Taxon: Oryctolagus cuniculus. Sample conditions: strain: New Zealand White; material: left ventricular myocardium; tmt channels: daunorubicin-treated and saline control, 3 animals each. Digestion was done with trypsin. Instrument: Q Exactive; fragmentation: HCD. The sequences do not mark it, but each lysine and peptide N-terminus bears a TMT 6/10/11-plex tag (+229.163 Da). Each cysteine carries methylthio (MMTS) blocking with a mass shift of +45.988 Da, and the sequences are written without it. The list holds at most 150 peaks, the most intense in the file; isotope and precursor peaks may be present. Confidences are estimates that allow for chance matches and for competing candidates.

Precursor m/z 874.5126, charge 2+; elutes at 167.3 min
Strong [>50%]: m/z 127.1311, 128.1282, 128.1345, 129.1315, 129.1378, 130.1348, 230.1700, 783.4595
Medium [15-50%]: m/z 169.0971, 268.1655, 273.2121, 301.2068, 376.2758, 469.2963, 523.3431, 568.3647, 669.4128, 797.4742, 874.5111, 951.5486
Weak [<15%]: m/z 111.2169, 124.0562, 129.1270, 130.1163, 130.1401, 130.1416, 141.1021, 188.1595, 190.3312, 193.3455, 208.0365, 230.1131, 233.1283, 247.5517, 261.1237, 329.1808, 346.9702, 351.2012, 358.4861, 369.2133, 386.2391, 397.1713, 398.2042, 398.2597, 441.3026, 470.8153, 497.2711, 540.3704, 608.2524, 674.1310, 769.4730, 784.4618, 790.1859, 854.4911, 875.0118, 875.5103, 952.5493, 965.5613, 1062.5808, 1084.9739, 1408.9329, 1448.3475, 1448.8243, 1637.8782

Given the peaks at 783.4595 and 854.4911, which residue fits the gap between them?
A gap of 71.0316 fits alanine (A), residue mass 71.0371.

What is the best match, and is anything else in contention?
{"APAVTQPAPYFK": "99%"}

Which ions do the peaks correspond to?
127.1311 = reporter | 128.1282 = reporter | 128.1345 = reporter | 129.1270 = reporter | 129.1315 = reporter | 129.1378 = reporter | 130.1348 = reporter | 130.1401 = reporter | 130.1416 = reporter | 141.1021 = internal PA-CO | 169.0971 = internal PA | 230.1131 = internal TQ | 230.1700 = cleaved tag | 233.1283 = internal PY-CO | 261.1237 = internal PY | 268.1655 = internal PAV | 273.2121 = a1 | 301.2068 = b1 | 329.1808 = internal VTQ | 369.2133 = internal PAVT | 376.2758 = y1 | 398.2042 = internal TQPA | 398.2597 = b2 | 441.3026 = a3 | 469.2963 = b3 | 497.2711 = internal PAVTQ | 523.3431 = y2 | 540.3704 = a4 | 568.3647 = b4 | 669.4128 = b5 | 769.4730 = a6 | 783.4595 = y4 | 784.4618 = y4 iso1 | 797.4742 = b6 | 854.4911 = y5 | 874.5111 = p^2 | 875.0118 = p^2 iso1 | 875.5103 = p^2 iso2 | 951.5486 = y6 | 952.5493 = y6 iso1 | 965.5613 = b8 | 1062.5808 = y7-NH3

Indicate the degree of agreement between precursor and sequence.
+1.8 ppm, based on a calculated m/z of 874.5110.

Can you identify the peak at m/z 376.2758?
m/z 376.2758 represents y1, namely the last residue (K), charge 1+.